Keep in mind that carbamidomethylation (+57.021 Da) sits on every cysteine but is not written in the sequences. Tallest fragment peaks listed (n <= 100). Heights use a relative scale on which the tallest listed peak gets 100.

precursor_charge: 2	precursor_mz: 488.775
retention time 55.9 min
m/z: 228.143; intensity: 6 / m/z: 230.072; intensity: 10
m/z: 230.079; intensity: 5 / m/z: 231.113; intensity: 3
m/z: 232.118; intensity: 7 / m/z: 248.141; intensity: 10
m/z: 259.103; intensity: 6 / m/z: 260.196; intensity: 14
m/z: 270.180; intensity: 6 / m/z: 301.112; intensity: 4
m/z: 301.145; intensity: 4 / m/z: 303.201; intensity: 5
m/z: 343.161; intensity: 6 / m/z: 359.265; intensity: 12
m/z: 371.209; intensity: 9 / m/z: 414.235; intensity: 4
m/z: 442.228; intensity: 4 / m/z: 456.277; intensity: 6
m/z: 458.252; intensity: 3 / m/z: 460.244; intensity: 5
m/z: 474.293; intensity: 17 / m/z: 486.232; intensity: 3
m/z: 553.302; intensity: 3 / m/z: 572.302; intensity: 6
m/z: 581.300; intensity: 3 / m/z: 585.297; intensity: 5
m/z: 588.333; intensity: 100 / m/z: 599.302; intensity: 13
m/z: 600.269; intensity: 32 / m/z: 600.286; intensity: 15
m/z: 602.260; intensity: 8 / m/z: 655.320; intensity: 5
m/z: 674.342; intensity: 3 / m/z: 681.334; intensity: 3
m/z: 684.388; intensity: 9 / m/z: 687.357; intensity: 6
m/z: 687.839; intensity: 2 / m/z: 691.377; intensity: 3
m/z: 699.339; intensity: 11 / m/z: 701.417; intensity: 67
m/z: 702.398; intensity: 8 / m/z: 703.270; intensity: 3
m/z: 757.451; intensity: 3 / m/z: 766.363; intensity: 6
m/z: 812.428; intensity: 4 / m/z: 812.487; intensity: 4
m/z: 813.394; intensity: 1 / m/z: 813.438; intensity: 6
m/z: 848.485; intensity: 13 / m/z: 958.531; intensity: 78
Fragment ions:
- y_2+, 260.196
- y_3+, 359.265
- y_4+, 474.293
- y_5+, 588.333
- y_6+, 701.417
- y_7+, 848.485
- y_4-H2O+, 456.277
- y_6-NH3+, 684.388
- b_2-NH3+, 259.103
- b_3-H2O+, 371.209
- b_4-NH3+, 486.232
- b_6-H2O+, 699.339
- b_7-H2O+, 812.428
- a_2+, 248.141
- internal IND, 343.161
- internal INDV, 442.228
Candidate: QFINDVLK
Conf.: confident
Runners-up: -
Calculated monoisotopic mass: 975.5389 Da
Peptide ends: one end was not made by the enzyme
Order not fixed by the main ion series: L7-K8

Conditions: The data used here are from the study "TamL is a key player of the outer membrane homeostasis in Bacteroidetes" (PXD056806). The sample material stems from Flavobacterium johnsoniae. Experimental condition: medium: CYE medium. Digestion enzyme: trypsin. Instrument used: timsTOF Pro.